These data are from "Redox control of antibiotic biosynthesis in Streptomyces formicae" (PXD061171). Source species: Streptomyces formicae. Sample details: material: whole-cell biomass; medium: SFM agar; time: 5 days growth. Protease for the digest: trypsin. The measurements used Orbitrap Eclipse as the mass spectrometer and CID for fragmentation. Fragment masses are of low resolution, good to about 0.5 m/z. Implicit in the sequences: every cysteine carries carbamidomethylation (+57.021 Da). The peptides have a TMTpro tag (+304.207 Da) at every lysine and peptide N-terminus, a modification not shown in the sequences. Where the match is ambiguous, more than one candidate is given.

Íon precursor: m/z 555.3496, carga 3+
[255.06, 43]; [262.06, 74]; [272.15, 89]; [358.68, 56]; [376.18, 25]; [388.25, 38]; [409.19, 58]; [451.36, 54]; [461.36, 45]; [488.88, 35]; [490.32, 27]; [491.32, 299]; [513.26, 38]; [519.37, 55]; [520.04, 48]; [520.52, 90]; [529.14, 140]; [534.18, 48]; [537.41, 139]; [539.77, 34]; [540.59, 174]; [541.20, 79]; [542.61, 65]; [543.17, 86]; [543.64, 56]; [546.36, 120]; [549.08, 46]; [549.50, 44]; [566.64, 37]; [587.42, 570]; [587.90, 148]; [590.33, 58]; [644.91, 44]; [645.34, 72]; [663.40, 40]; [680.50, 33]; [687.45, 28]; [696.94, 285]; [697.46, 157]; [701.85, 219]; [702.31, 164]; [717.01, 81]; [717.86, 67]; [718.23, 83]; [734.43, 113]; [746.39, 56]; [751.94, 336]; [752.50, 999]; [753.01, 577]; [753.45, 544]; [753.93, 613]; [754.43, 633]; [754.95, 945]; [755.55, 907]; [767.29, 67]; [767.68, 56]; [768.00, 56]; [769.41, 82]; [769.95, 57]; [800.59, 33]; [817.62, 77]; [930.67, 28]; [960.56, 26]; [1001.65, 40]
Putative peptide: ADATAIIKPR
Confidence: 99%
Chemical formula: C62[13C]14H132N16[15N]4O20 | Error: -0.5 ppm | Bond coverage: 7 of 9 | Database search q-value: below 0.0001 | Protein match: Secreted protein (KY5_5144, A0A291QEX8) | Protein's organism: Streptomyces formicae | Observed mass: 1663.027 Da
Assigned peaks: {"272.15": "y2", "817.62": "y4", "930.67": "y5", "1001.65": "y6", "587.42": "y8²⁺", "644.91": "y9²⁺", "376.18": "b1", "491.32": "b2", "663.40": "b4", "734.43": "b5", "960.56": "b7", "696.94": "b8²⁺", "800.59": "y4-NH3", "543.17": "y7-H2O²⁺"}